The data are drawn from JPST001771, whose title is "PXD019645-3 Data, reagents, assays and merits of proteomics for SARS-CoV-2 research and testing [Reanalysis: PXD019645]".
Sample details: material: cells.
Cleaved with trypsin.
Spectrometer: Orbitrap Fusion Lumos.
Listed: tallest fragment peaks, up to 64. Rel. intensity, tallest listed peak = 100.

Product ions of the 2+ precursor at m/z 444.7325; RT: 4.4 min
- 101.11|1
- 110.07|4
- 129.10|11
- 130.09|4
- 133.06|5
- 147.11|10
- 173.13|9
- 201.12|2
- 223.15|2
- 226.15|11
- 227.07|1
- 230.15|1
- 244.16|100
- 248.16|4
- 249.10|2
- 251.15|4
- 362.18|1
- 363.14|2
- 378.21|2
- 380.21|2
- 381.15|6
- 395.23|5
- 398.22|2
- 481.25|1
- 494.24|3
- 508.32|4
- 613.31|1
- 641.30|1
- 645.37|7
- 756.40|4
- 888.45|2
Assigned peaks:
- 129.10: y1-H2O
- 147.11: y1
- 645.37: y5
- 381.15: b3
- 395.23: y3
- 110.07: H immonium
- 130.09: y1-NH3
- 248.16: y2
- 756.40: y6-NH3
- 508.32: y4
- 494.24: b4
- 363.14: b3-H2O
- 888.45: precursor
- 398.22: internal HLF
- 378.21: y6-H2O++
- 227.07: b2-NH3
- 613.31: a5
- 230.15: y2-H2O
- 101.11: K immonium
- 641.30: b5
Proposed peptide: DQHLFTK, almost certain, 99%
Modified residues: none | Formula: C40H61N11O12 | Calculated monoisotopic mass: 887.4501 Da | Precursor error: +0.4 ppm | Matched intensity: 35% | Cleavages seen: 5 of 6 | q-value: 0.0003